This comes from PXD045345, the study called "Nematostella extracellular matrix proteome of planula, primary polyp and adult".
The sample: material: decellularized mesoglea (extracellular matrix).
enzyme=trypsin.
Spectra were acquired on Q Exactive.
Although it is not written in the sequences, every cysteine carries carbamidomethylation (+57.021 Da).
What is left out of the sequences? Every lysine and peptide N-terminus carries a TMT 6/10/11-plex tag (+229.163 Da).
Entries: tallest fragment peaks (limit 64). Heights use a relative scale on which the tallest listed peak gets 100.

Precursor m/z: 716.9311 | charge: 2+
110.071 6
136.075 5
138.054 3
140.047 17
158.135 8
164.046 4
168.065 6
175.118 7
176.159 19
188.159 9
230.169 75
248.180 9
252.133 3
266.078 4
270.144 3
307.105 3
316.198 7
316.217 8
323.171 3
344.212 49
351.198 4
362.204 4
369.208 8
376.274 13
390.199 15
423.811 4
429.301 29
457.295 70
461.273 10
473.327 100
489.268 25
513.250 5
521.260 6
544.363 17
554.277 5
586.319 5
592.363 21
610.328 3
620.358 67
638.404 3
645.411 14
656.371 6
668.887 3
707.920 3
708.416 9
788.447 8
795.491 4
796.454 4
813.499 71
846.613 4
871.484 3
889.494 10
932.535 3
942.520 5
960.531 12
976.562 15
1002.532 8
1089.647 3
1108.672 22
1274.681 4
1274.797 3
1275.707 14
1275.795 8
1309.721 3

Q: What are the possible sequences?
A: {"NLYPATAPK": 0.99}

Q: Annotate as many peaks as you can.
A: Y immonium at 136.08, intact tag at 230.17, int(PAT-H2O) at 252.13, int(PAT) at 270.14, a_1 at 316.22, b_1 at 344.21, y_1 at 376.27, a_2 at 429.30, b_2 at 457.30, y_2 at 473.33, y_3 at 544.36, a_3 at 592.36, b_3 at 620.36, y_4 at 645.41, precursor-H2O(2+) at 707.92, precursor-NH3(2+) at 708.42, b_5 at 788.45, y_6-H2O at 795.49, y_6 at 813.50, b_6-H2O at 871.48, b_6 at 889.49, a_7 at 932.54, b_7-H2O at 942.52, b_7 at 960.53, y_7 at 976.56, y_8 at 1089.65